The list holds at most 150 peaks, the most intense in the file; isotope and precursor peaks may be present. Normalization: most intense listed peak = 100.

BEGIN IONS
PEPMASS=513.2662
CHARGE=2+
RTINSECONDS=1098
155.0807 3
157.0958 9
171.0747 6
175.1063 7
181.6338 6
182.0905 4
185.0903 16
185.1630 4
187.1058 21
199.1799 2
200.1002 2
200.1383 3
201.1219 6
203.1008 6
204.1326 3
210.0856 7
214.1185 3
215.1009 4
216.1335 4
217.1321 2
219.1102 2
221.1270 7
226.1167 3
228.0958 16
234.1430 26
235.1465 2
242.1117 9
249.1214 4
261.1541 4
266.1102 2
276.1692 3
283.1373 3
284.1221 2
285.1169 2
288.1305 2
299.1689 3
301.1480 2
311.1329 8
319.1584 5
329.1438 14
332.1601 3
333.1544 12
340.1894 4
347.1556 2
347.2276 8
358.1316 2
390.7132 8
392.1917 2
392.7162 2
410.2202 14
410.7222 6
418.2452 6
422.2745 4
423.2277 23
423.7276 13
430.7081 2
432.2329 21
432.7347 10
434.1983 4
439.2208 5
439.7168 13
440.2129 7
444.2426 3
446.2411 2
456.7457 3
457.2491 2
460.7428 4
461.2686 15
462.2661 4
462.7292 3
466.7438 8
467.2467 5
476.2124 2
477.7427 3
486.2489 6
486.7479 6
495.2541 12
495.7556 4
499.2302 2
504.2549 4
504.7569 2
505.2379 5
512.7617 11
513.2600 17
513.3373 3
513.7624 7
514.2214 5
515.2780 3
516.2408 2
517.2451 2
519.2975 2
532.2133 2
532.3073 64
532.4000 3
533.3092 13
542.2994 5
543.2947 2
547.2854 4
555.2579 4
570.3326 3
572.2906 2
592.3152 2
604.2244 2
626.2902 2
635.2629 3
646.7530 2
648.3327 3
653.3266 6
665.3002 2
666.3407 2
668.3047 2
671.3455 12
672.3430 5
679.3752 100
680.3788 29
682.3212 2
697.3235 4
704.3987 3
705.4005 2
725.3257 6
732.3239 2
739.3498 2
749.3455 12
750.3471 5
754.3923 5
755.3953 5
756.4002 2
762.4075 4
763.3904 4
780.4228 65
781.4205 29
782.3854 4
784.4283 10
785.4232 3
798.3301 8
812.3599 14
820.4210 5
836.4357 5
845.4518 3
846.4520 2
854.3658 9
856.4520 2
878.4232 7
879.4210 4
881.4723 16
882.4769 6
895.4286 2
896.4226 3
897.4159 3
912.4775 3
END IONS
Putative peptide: GSTTFANISK, very high
Mods: none
Explained intensity: 50%
Organism: Saccharomyces cerevisiae
Measured neutral mass: 1024.518 Da
Assigned peaks:
175.1063 → TT-CO internal
185.0903 → TT-H2O internal
201.1219 → IS internal
203.1008 → TT internal
216.1335 → y2-H2O
219.1102 → FA internal
221.1270 → TF-CO internal
228.0958 → b3-H2O
234.1430 → y2
235.1465 → y2 isotope
249.1214 → TF internal
299.1689 → ANI internal
319.1584 → a4
329.1438 → b4-H2O
333.1544 → FAN internal
340.1894 → y6++
347.1556 → b4
347.2276 → y3
390.7132 → y7++
432.2329 → y8-H2O++
432.7347 → y8-H2O++ isotope
434.1983 → TFAN internal
444.2426 → y4-NH3
446.2411 → FANI internal
461.2686 → y4
476.2124 → b5-H2O
504.2549 → precursor-H2O++
504.7569 → precursor-H2O++ isotope
515.2780 → y5-NH3
532.3073 → y5
533.3092 → y5 isotope
679.3752 → y6
680.3788 → y6 isotope
762.4075 → y7-H2O
763.3904 → y7-NH3
780.4228 → y7
781.4205 → y7 isotope
881.4723 → y8
882.4769 → y8 isotope

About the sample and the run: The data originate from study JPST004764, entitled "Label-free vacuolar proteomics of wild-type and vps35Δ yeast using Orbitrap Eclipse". Origin (species): Saccharomyces cerevisiae. Sample details: strain: BY4741; material: isolated vacuoles; genotype: vps35 deletion; time: stationary phase. Protein cleavage by trypsin. Instrument: Orbitrap Eclipse, HCD.